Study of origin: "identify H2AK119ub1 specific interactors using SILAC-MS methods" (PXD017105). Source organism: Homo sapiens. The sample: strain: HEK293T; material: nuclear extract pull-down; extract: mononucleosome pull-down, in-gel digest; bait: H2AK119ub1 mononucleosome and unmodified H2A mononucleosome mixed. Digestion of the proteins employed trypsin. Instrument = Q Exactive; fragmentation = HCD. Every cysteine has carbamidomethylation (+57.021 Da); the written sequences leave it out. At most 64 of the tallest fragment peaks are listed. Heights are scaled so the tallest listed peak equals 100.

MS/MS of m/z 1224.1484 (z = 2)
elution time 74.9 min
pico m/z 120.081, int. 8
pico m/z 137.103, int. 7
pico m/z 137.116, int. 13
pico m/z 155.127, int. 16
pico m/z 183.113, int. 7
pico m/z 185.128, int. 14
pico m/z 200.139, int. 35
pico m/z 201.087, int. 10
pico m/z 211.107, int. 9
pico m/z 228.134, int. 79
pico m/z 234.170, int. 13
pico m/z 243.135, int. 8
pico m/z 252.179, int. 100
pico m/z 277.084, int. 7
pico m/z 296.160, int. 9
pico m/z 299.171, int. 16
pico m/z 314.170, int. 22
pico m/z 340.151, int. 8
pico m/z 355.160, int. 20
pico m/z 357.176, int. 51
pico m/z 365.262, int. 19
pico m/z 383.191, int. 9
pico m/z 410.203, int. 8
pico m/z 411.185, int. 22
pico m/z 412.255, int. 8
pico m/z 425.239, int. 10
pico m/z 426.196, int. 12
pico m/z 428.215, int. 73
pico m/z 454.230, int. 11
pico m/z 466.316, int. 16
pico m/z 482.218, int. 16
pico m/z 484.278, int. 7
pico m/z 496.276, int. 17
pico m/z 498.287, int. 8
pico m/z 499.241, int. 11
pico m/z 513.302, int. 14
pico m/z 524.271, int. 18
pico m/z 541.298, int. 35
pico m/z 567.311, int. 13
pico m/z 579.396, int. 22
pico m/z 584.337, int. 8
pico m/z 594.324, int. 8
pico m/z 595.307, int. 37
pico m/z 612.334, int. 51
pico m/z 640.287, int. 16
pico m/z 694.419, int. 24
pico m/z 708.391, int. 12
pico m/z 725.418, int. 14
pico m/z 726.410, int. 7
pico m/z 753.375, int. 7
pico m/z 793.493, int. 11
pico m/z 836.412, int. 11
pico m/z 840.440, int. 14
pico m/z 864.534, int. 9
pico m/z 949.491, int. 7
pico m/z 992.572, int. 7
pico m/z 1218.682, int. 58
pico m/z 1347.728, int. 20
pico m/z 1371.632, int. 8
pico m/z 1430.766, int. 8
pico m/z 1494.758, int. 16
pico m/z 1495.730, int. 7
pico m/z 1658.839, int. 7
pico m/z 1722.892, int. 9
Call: NLEALALDLM(ox)EPEQAVDLTLPK(+8), probability 99%
Modified residues: oxidation on M10 and a heavy SILAC label on K22
Calculated monoisotopic mass: 2446.2756 Da
Share of listed intensity explained: 83%
Cleavages seen: 19 of 21
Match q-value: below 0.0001
Species: Homo sapiens
Residues the ladder does not order: N1-L2, P12-E13
Peaks accounted for: y1-H2O at 137.116, y1 at 155.127, internal AL at 185.128, a2 at 200.139, internal EA at 201.087, b2-NH3 at 211.107, b2 at 228.134, y2-H2O at 234.170, internal LE at 243.135, y2 at 252.179, internal M(ox)E at 277.084, internal LEA-H2O at 296.160, internal QAV at 299.171, internal LEA at 314.170, b3-NH3 at 340.151, internal PEQ at 355.160, b3 at 357.176, y3 at 365.262, b4-H2O at 410.203, b4-NH3 at 411.185, internal PEQA at 426.196, b4 at 428.215, y4 at 466.316, a5 at 513.302, b5-NH3 at 524.271, b5 at 541.298, y5 at 579.396, a6 at 584.337, b6-H2O at 594.324, b6-NH3 at 595.307, b6 at 612.334, y6 at 694.419, b7-NH3 at 708.391, b7 at 725.418, y7 at 793.493, b8 at 840.440, y8 at 864.534, y9 at 992.572, y11 at 1218.682, y12 at 1347.728, y13-CH4SO at 1430.766, y13 at 1494.758, y15 at 1722.892